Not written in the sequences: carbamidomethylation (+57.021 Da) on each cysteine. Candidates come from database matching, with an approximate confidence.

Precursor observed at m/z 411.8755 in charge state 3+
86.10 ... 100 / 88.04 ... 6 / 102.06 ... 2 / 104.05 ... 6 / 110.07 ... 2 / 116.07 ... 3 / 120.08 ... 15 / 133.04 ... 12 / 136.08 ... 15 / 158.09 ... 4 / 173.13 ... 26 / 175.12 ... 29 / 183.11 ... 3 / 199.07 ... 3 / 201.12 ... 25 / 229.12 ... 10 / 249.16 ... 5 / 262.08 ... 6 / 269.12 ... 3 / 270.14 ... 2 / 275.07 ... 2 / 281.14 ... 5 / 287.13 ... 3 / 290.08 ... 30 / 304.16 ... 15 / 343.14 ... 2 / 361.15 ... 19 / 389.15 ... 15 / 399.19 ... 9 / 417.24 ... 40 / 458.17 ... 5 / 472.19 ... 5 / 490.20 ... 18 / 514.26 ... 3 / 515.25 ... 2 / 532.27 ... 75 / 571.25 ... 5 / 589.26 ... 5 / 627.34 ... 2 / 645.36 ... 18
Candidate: SICEVLDLER
Chance of being right: 99%
Other possibilities: n/a
PTMs: only the fixed ones; Calculated mass: 1232.6071 Da; Error: -2.0 ppm; Share of listed intensity explained: 87%; Bonds covered: 8 of 9; From protein: Protein DEK (DEK, P35659); Residues the ladder does not order: S1-I2
Peak annotations: Imm-L/I 86.10, Imm-D 88.04, Imm-E 102.06, Imm-C(cam) 133.04, y1-NH3 158.09, a2 173.13, y1 175.12, b2-H2O 183.11, b2 201.12, internal EV 229.12, internal CE-CO 262.08, y2-NH3 287.13, internal CE 290.08, y2 304.16, b3-H2O 343.14, b3 361.15, internal CEV 389.15, y3 417.24, b4-H2O 472.19, b4 490.20, y4-H2O 514.26, y4-NH3 515.25, y4 532.27, b5-H2O 571.25, b5 589.26, y5-H2O 627.34, y5 645.36

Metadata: The sample comes from Homo sapiens. Sample conditions: strain: K562; treatment: none (nuclear proteome); extract: nuclear extract, FASP digest; method: label-free, SAX fractionation; fraction: SAX pH 4. The proteins had been digested by trypsin. Fragmentation = HCD.